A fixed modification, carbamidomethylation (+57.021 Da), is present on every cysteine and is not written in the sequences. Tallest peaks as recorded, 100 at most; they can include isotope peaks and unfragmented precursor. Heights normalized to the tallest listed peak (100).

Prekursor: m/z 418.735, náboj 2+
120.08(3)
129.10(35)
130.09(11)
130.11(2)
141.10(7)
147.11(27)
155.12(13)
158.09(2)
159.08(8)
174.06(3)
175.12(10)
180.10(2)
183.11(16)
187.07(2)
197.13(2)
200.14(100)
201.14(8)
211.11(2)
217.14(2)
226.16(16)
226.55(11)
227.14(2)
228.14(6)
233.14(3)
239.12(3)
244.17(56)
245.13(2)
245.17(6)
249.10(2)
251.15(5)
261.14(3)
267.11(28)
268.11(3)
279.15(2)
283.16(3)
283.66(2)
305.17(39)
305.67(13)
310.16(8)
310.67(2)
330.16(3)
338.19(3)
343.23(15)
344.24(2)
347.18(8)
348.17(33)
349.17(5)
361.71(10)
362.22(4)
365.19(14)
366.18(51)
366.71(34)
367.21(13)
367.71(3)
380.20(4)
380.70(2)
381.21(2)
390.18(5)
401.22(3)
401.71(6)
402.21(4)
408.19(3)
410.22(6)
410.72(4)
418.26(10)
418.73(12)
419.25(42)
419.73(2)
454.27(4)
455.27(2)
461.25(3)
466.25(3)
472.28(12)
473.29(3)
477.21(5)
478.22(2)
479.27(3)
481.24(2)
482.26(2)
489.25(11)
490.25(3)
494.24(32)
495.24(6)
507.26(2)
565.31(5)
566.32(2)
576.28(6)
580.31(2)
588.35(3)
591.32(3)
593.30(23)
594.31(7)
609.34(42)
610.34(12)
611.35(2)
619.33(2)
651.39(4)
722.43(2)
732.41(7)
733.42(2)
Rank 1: NIHEVPK
Assignment confidence: 99%
Mods: none
Calculated monoisotopic mass: 835.4552 Da
Intensity explained: 70%
Bonds covered: 6 of 6
Species: Fervidobacterium pennivorans
Order taken from the database: none
Matched peaks: y1-H2O = 129.10, y1-NH3 = 130.09, y1-H2O M+1 = 130.11, y1 = 147.11, int. VP = 197.13, a2 = 200.14, a2 M+1 = 201.14, b2-NH3 = 211.11, y2-H2O = 226.16, y2-NH3 = 227.14, b2 = 228.14, int. HE-CO = 239.12, y2 = 244.17, y2 M+1 = 245.17, int. HE-H2O = 249.10, int. IH = 251.15, int. HE = 267.11, int. HE M+1 = 268.11, y5(2+) = 305.17, y5(2+) M+1 = 305.67, y3 = 343.23, y3 M+1 = 344.24, b3-H2O = 347.18, b3-NH3 = 348.17, b3-NH3 M+1 = 349.17, y6(2+) = 361.71, y6(2+) M+1 = 362.22, b3 = 365.19, int. HEV = 366.18, parent-NH3(2+) = 410.22, parent-NH3(2+) M+1 = 410.72, parent(2+) = 418.73, y4-H2O = 454.27, y4-H2O M+1 = 455.27, y4 = 472.28, b4-NH3 = 477.21, b4 = 494.24, b4 M+1 = 495.24, a5 = 565.31, b5-NH3 = 576.28, y5-H2O = 591.32, b5 = 593.30, b5 M+1 = 594.31, y5 = 609.34, y5 M+1 = 610.34, y6 = 722.43

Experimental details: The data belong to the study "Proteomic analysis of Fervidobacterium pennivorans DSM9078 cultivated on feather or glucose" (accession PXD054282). Organism: Fervidobacterium pennivorans DSM 9078. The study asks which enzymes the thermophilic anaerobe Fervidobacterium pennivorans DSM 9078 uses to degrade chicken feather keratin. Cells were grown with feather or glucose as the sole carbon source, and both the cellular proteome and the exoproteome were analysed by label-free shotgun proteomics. Recorded for this sample: strain: DSM 9078; genome: CP003260. The proteins were cleaved with trypsin. Instrument: Orbitrap Exploris 480.